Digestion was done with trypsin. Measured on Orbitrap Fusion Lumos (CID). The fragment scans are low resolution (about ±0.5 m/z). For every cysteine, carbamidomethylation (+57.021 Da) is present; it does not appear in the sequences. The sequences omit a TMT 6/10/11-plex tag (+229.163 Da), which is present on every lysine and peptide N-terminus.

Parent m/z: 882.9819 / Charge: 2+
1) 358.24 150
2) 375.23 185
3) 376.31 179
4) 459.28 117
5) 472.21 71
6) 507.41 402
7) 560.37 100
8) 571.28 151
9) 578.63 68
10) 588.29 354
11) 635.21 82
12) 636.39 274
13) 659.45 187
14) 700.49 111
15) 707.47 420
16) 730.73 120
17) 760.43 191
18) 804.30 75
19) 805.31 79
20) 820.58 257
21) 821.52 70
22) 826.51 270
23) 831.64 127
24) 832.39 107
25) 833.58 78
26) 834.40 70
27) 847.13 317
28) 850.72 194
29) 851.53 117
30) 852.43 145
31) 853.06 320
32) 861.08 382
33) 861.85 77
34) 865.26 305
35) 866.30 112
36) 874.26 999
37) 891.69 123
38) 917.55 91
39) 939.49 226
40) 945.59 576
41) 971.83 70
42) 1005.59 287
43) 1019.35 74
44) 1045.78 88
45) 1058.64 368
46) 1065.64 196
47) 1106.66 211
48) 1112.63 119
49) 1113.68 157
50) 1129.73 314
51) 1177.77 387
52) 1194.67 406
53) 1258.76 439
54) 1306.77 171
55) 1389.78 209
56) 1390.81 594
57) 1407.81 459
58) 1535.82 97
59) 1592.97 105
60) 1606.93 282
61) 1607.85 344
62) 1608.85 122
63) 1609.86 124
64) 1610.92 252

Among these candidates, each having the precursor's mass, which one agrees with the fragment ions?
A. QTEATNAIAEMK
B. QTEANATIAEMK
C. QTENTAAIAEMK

Result: A, QTEATNAIAEMK. b and y ions with a match: 22 for A, 18 for B and 18 for C.

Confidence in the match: 0.99
Fragment matches: 358.24 -> b1; 376.31 -> y1; 459.28 -> b2; 507.41 -> y2; 560.37 -> a3; 571.28 -> b3-NH3; 588.29 -> b3; 636.39 -> y3; 659.45 -> b4; 707.47 -> y4; 760.43 -> b5; 820.58 -> y5; 821.52 -> y5 iso1; 874.26 -> precursor-H2O++; 891.69 -> y6; 917.55 -> a7; 945.59 -> b7; 1005.59 -> y7; 1058.64 -> b8; 1106.66 -> y8; 1112.63 -> b9-NH3; 1129.73 -> b9; 1177.77 -> y9; 1258.76 -> b10; 1306.77 -> y10; 1389.78 -> b11; 1390.81 -> y11-NH3; 1407.81 -> y11